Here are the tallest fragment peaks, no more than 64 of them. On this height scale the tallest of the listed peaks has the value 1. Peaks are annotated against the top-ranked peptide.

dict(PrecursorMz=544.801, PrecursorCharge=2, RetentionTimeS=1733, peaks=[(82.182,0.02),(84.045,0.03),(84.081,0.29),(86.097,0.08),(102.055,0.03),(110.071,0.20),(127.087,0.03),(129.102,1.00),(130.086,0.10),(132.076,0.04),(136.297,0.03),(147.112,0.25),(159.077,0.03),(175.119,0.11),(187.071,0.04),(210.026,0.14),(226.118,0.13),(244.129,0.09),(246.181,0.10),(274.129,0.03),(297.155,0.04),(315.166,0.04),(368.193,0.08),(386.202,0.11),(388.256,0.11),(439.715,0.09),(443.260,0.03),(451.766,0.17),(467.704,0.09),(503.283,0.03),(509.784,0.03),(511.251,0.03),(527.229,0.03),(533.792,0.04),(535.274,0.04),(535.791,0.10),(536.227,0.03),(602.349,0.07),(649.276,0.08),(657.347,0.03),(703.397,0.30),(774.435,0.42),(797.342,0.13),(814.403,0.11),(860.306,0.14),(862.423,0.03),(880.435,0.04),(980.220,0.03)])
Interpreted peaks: 147.112 [y1 +K] | 246.181 [y2 +V] | 388.256 [y4 +AA] | 503.283 [y5 +D] | 602.349 [y6 +V] | 703.397 [y7 +T] | 774.435 [y8 +A] | 451.766 [y9++ +K] | 187.071 [b2 +AD] | 315.166 [b3 +K] | 386.202 [b4 +A] | 244.129 [b5++ +T] | 129.102 [y1-H2O] | 130.086 [y1-NH3] | 443.260 [y9-NH3++] | 297.155 [b3-H2O] | 368.193 [b4-H2O] | 159.077 [a2] | 535.791 [precursor-H2O++] | 84.081 [imm(K-NH3)]
Putative IDs:
1. ADKATVDAAVK [0.99]
Modifications: none
Elemental formula: C46H81N13O17
Calculated monoisotopic mass: 1087.5873 Da
Explained intensity: 65%
Cleavages seen: 8 of 10
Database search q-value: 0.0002
Neutral mass: 1087.587 Da

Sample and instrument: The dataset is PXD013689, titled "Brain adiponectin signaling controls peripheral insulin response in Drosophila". Species sampled: Drosophila melanogaster. The sample: material: whole larvae lysate; extract: anti-Myc immunoprecipitation. Proteins were subjected to digestion with trypsin. Instrument for these spectra: Q Exactive.